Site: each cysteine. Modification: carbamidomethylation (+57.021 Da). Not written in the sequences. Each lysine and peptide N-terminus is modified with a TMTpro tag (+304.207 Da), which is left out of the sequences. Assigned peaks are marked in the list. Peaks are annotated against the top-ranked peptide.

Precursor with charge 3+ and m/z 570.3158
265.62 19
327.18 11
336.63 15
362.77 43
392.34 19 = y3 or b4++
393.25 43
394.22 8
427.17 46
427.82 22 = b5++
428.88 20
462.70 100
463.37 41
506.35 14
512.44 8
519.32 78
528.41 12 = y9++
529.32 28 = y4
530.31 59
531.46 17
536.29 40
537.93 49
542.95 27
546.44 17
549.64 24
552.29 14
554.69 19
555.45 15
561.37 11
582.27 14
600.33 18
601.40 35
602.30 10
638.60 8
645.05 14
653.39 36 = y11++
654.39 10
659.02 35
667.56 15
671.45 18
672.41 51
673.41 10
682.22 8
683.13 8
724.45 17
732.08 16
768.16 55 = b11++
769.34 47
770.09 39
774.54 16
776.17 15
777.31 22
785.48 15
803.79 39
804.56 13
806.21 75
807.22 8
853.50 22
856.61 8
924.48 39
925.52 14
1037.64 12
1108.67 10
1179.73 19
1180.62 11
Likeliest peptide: VHLEAVARHGCR
Confidence: confident
Modified residues: only the fixed ones; Calculated mass: 1707.9276 Da; Precursor error: -1.2 ppm; Share of listed intensity explained: 11%; Backbone bonds with an ion: 5 of 11; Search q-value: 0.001; Neutral mass: 1707.926 Da; Residues whose order the peaks leave open: H2-L3, E4-A5, V6-R8, H9-C11

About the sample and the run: The sample was sourced from Homo sapiens. The sample: strain: HEK293T; material: cell lysate, soluble fraction after heating; treatment: thermal gradient 42-62 °C (PISA); fraction: 2. For digestion, trypsin was used. Instrument: Orbitrap Eclipse (fragmentation by CID). The fragment scans are low resolution (about ±0.5 m/z).